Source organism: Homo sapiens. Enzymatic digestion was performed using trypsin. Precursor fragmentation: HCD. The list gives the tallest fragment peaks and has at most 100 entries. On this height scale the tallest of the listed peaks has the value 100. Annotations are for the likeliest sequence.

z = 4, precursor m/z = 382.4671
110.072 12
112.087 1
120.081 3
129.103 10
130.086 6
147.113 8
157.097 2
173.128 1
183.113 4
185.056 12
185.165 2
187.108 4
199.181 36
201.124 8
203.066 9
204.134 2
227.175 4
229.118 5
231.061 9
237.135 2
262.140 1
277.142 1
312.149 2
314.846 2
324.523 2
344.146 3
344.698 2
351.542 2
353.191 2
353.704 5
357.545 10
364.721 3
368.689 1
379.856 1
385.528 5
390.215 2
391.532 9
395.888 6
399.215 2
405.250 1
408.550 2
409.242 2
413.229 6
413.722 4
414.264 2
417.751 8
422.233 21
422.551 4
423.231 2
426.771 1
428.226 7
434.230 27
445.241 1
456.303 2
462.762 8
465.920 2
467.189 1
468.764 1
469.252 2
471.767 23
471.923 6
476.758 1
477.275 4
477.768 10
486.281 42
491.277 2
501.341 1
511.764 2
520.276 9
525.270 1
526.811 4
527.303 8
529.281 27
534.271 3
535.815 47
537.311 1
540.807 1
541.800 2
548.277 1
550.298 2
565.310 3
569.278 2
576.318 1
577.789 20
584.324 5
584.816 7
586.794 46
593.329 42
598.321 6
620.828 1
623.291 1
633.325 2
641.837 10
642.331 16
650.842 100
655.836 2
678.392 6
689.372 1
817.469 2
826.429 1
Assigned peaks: 147.11 y1 +K; 262.14 y2 +D; 565.31 y4 +FR; 678.39 y5 +L; 417.75 y6++ +R; 486.28 y7++ +H; 324.52 y7+++; 535.82 y8++ +V; 357.55 y8+++; 593.33 y9++ +D; 395.89 y9+++; 650.84 y10++ +D; 434.23 y10+++; 471.92 y11+++ +I; 227.18 b2 +LI; 129.10 y1-H2O; 130.09 y1-NH3; 817.47 y6-NH3; 409.24 y6-NH3++; 477.28 y7-H2O++; 477.77 y7-NH3++; 526.81 y8-H2O++; 527.30 y8-NH3++; 584.32 y9-H2O++; 584.82 y9-NH3++; 641.84 y10-H2O++; 642.33 y10-NH3++; 199.18 a2; 201.12 int(ID-CO); 203.07 int(DD-CO); 229.12 int(ID); 231.06 int(DD); 237.14 int(VH); 344.15 int(IDD); 467.19 int(DDVH); 110.07 imm. H; 112.09 imm. R-NH3; 120.08 imm. F
Top hit: LIDDVHRLFRDK - 99%
Monoisotopic mass: 1525.8365 Da
Error: +1.8 ppm
Protein match: Signal recognition particle receptor subunit alpha (SRPRA, P08240)
Position in protein: 82-93
Precursor neutral mass: 1525.839 Da